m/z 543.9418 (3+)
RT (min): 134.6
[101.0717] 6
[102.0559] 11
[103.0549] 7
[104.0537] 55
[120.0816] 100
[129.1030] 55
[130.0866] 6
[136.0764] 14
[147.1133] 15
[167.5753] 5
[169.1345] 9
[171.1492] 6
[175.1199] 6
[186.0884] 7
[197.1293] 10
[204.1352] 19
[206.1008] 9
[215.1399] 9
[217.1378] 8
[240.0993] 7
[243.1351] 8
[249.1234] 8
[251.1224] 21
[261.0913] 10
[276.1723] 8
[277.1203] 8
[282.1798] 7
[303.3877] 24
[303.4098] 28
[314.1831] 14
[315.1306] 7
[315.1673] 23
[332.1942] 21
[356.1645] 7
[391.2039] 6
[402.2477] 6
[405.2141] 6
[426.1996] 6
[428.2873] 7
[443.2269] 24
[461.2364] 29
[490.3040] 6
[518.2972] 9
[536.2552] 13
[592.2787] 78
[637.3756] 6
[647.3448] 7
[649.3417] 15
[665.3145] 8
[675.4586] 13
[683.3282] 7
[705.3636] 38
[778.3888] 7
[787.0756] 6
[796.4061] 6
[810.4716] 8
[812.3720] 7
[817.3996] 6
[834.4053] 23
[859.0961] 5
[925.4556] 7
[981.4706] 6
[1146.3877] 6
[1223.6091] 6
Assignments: 147.1133 -> y1 +K, 204.1352 -> y2 +G, 332.1942 -> y3 +Q, 461.2364 -> y4 +E, 592.2787 -> y5 +M, 705.3636 -> y6 +L, 834.4053 -> y7 +E, 981.4706 -> y8 +F, 1223.6091 -> y10 +EI, 536.2552 -> b4, 649.3417 -> b5 +I, 796.4061 -> b6 +F, 925.4556 -> b7 +E, 129.1030 -> y1-18, 130.0866 -> y1-17, 314.1831 -> y3-18, 315.1673 -> y3-17, 443.2269 -> y4-18, 251.1224 -> a2, 186.0884 -> int. QG, 215.1399 -> int. EI-28, 243.1351 -> int. EI, 249.1234 -> int. FE-28, 261.0913 -> int. ME, 276.1723 -> int. FK, 277.1203 -> int. FE, 315.1306 -> int. EQG, 405.2141 -> int. FKE, 518.2972 -> int. FKEI, 101.0717 -> imm Q, 102.0559 -> imm E, 104.0537 -> imm M, 120.0816 -> imm F
Shortlist: {"MFKEIFELMEQGK": "99%"}
Modified residues: none | Chemical formula: C74H116N16O21S2 | Theoretical neutral mass: 1628.7942 Da | Error: +5.7 ppm | Explained intensity: 72% | Bond coverage: 10 of 12 | Protein match: Enoyl-[acyl-carrier-protein] reductase, mitochondrial (Mecr, Q9V6U9) | Protein positions: 307-319 | Taxon: Drosophila melanogaster | Order not fixed by the main ion series: M1-K3

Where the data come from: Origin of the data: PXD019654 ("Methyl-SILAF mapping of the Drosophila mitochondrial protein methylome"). Species: Drosophila melanogaster. The protein sample was treated with trypsin for digestion. How were the ions fragmented? By HCD.